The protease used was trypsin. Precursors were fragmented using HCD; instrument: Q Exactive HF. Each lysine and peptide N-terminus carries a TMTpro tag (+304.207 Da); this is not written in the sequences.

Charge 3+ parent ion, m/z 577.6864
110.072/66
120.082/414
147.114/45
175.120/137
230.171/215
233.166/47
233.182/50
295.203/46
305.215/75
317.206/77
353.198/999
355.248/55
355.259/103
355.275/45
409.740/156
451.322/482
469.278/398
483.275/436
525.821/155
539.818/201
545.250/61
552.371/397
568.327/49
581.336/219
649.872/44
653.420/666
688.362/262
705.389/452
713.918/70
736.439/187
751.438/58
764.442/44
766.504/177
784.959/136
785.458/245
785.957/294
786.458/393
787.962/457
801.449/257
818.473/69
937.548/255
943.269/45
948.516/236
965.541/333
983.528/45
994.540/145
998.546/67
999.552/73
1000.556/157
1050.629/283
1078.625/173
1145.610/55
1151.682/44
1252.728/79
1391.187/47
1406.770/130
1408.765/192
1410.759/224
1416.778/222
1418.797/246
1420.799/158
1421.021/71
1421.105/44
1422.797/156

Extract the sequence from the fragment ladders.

With a charge of 3+, the precursor at m/z 577.6864 amounts to 1730.037 Da as a neutral molecule.

y ladder (C-terminus first), start = water + proton (19.018):
y1 451.322: +432.304 = K(+304.21)
y2 552.371: +101.049 = T
y3 653.420: +101.049 = T
y4 766.504: +113.084 = L/I
Step from the final y ion to the whole peptide (MH+): 964.54 = residues not identified by this step

Reading the b ions from the N-terminus, with a proton (1.007) as the start:
b? 705.389: +704.382 = residues not identified by this step
b? 818.473: +113.084 = L/I
b? 965.541: +147.068 = F
b? 1078.625: +113.084 = L/I
Mass difference, last b ion to MH+ minus H2O: 634.41 = residues not identified by this step

These singly charged ions give only part of the sequence: [704.382 Da]LFLTTK. Any L could be I.

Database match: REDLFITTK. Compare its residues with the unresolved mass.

704.382 Da is (tmtpro)-RED, whose residues add up to 704.378.
Total: 1730.022 Da calculated, 1730.037 Da from the precursor.

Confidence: 85%
Other possibilities: REDIFLTTK, probability 15%
Peak annotations for the leading candidate: [(120.082, "imm(F)"), (305.215, "tag ion"), (353.198, "b3^2"), (409.740, "b4^2"), (451.322, "y1"), (483.275, "b5^2"), (539.818, "b6^2"), (552.371, "y2"), (581.336, "b7-18^2"), (653.420, "y3"), (688.362, "b3-17"), (705.389, "b3"), (766.504, "y4"), (801.449, "b4-17"), (818.473, "b4"), (937.548, "a5"), (948.516, "b5-17"), (965.541, "b5"), (1050.629, "a6"), (1078.625, "b6"), (1252.728, "y8-18")]